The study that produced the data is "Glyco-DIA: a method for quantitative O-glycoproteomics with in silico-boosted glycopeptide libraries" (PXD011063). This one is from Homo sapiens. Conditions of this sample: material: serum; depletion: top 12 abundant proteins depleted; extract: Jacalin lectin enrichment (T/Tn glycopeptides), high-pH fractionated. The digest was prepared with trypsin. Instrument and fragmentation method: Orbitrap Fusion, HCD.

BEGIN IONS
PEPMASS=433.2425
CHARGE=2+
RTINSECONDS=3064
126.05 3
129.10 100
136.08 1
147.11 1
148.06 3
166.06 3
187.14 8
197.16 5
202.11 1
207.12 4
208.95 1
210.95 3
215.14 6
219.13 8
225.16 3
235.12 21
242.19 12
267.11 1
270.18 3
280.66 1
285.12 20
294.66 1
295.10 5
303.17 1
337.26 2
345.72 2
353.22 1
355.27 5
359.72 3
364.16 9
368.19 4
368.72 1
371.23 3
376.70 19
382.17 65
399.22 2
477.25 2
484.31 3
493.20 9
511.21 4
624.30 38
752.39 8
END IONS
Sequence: LKLEPHE
Chance of being right: 98%
Modified residues: none; Molecular formula: C39H64N10O12; Calculated monoisotopic mass: 864.4705 Da; Explained intensity: 61%; Cleavages seen: 6 of 6; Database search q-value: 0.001; Measured neutral mass: 864.470 Da; Cleavage: one end was not made by the enzyme; Stretches of unproven order: none
Interpreted peaks:
148.06  y1
207.12  PH-CO internal
225.16  b2-NH3
235.12  PH internal
242.19  b2
267.11  y2-H2O
285.12  y2
337.26  b3-H2O
353.22  KLE-H2O internal
355.27  b3
359.72  b6++
364.16  y3-H2O
368.19  y6-NH3++
371.23  KLE internal
376.70  y6++
382.17  y3
477.25  LEPH internal
484.31  b4
493.20  y4-H2O
511.21  y4
624.30  y5
752.39  y6